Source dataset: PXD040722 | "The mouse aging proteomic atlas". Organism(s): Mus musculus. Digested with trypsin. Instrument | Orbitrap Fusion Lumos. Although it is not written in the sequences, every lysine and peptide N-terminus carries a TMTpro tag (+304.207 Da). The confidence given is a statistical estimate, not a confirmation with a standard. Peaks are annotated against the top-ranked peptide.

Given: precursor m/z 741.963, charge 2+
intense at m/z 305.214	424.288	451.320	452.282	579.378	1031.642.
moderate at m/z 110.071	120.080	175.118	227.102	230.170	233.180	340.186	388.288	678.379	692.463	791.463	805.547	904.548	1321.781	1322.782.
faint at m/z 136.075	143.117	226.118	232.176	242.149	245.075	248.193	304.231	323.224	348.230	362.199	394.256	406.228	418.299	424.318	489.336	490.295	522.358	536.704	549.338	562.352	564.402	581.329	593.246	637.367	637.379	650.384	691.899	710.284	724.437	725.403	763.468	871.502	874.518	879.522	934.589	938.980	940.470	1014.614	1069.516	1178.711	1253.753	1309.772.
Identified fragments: y1 451.320, y2 579.378, y3 692.463, y4 805.547, y5 934.589, y6 1031.642, b1 452.282, b2 549.338, b3 678.379, b4 791.463, b5 904.548, y2-NH3 562.352, a1 424.288, a3 650.384, a4 763.468, internal-PE 227.102, internal-LQ 242.149, internal-PEI 340.186, internal-PEILQ 581.329, immonium F 120.080, cleaved tag 305.214
Peptide: FPEILQK
ID confidence: confident, 99%
Mods: only the fixed ones | Bonds covered: 6 of 6 | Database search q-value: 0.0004 | Protein: Arginine--tRNA ligase, cytoplasmic (Rars1, Q9D0I9) | Residues: 581-587 | Measured neutral mass: 1481.911 Da | Order taken from the database: none